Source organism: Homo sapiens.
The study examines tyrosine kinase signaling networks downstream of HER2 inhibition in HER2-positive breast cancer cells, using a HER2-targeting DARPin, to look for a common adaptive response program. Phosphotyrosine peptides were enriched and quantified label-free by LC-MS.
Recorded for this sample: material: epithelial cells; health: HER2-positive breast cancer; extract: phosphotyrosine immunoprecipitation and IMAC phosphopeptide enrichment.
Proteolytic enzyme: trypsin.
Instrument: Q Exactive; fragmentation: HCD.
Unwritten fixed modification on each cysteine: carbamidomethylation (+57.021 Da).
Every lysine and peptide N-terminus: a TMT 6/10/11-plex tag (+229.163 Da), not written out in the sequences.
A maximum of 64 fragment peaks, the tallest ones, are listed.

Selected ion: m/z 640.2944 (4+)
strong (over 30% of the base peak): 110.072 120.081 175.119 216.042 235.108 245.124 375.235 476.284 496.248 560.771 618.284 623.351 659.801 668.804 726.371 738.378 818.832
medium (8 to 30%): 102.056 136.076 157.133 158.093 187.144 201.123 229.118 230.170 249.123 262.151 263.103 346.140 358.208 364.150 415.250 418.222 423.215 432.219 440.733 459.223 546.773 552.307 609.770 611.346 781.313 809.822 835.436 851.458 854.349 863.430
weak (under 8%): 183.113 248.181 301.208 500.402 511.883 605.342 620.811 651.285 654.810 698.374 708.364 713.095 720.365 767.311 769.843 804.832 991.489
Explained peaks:
mz,ion
175.12,y1 +R
262.15,y2 +S
375.24,y3 +L
476.28,y4 +T
623.35,y5 +F
738.38,y6 +D
851.46,y7 +L
301.21,b1 +A
415.25,b2 +N
552.31,b3 +H
726.37,b5 +SS
863.43,b6 +H
432.22,b6^2+
991.49,b7 +Q
496.25,b7^2+
560.77,b8^2+ +E
618.28,b9^2+ +D
668.80,b10^2+ +T
818.83,b12^2+ +Y(ph)G
854.35,b13^2+ +A
158.09,y1-NH3
245.12,y2-NH3
358.21,y3-NH3
605.34,y5-H2O
720.37,y6-H2O
708.36,b5-H2O
423.22,b6-H2O^2+
609.77,b9-NH3^2+
659.80,b10-H2O^2+
781.31,b11-H2O^2+
809.82,b12-H2O^2+
698.37,a5
835.44,a6
183.11,internal LS-H2O
201.12,internal LS
229.12,internal LD
235.11,internal DF-CO
249.12,internal FT
263.10,internal DF
346.14,internal DFT-H2O
364.15,internal DFT
102.06,Imm-E
110.07,Imm-H
120.08,Imm-F
136.08,Imm-Y
216.04,Imm-Y(ph)
230.17,tag ion
Proposed sequence: ANHSSHQEDTY(ph)GALDFTLSR
Estimated probability: 0.65
Alternatives: ANHSSHQEDT(ph)YGALDFTLSR, 0.35
Protein: Protein transport protein Sec16A (SEC16A, O15027); Protein positions: 981-1000; Organism: Homo sapiens